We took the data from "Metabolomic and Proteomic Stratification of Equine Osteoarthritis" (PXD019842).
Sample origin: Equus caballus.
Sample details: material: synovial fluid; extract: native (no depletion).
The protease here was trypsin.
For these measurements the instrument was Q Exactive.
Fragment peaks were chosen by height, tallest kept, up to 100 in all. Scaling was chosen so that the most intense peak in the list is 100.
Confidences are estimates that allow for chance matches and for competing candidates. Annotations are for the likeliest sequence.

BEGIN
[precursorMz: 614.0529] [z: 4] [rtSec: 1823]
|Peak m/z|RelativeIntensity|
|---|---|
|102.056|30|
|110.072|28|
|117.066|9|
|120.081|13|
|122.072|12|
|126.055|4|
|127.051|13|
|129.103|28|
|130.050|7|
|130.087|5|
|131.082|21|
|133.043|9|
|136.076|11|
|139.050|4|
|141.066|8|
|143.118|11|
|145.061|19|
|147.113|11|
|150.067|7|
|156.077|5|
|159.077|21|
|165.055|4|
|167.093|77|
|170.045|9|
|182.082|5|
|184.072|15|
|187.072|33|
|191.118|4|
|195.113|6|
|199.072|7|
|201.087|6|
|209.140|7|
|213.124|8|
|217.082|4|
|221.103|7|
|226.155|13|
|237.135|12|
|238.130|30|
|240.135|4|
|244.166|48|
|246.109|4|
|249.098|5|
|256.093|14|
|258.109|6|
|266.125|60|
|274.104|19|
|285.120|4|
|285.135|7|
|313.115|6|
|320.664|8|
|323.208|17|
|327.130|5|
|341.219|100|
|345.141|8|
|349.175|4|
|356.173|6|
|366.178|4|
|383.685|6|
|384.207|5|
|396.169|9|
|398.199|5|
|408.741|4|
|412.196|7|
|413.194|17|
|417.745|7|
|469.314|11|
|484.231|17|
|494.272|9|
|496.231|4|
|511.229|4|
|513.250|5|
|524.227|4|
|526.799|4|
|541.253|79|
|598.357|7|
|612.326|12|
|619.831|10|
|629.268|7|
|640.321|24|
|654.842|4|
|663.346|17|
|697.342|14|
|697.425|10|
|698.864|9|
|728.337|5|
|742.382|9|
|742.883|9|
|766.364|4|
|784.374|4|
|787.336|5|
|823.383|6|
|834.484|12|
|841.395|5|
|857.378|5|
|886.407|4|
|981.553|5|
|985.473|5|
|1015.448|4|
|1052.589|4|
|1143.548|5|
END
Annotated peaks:
| m/z | ion |
|---|---|
| 147.113 | y1 |
| 244.166 | y2 |
| 341.219 | y3 |
| 469.314 | y4 |
| 598.357 | y5 |
| 697.425 | y6 |
| 834.484 | y7 |
| 417.745 | y7 2+ |
| 981.553 | y8 |
| 1052.589 | y9 |
| 526.799 | y9 2+ |
| 619.831 | y11 2+ |
| 663.346 | y12 2+ |
| 698.864 | y13 2+ |
| 742.382 | y14 2+ |
| 266.125 | b2 |
| 413.194 | b3 |
| 484.231 | b4 |
| 541.253 | b5 |
| 640.321 | b6 |
| 320.664 | b6 2+ |
| 697.342 | b7 |
| 349.175 | b7 2+ |
| 784.374 | b8 |
| 841.395 | b9 |
| 129.103 | y1-H2O |
| 130.087 | y1-NH3 |
| 226.155 | y2-H2O |
| 323.208 | y3-H2O |
| 408.741 | y7-H2O 2+ |
| 766.364 | b8-H2O |
| 383.685 | b8-H2O 2+ |
| 823.383 | b9-H2O |
| 412.196 | b9-H2O 2+ |
| 167.093 | a1 |
| 238.130 | a2 |
| 612.326 | a6 |
| 117.066 | internal GS-CO |
| 127.051 | internal GS-H2O |
| 131.082 | internal SA-CO |
| 141.066 | internal SA-H2O |
| 145.061 | internal GS |
| 159.077 | internal SA |
| 187.072 | internal GE |
| 195.113 | internal PP |
| 199.072 | internal ES-H2O |
| 201.087 | internal EA |
| 209.140 | internal HV-CO |
| 217.082 | internal ES |
| 237.135 | internal HV |
| 246.109 | internal SAS |
| 256.093 | internal SGE-H2O |
| 258.109 | internal GEA |
| 274.104 | internal SGE |
| 285.135 | internal FH |
| 345.141 | internal GESA |
| 356.173 | internal AFH |
| 366.178 | internal HVE |
| 494.272 | internal HVEK |
| 513.250 | internal FHVE |
| 102.056 | imm(E) |
| 110.072 | imm(H) |
| 120.081 | imm(F) |
| 742.883 | y14 2+ M+1 |
Sequences that fit:
1) [+57.0215]-HAFAGVGSGESASGEAFHVEKPPK, weak, 50%
2) H[+57.0215]AFAGVGSGESASGEAFHVEKPPK, very weak, 25%
3) anything else, very weak, 25%
Positional isomers that this scan does not fully resolve.
Neutral mass: 2452.182 Da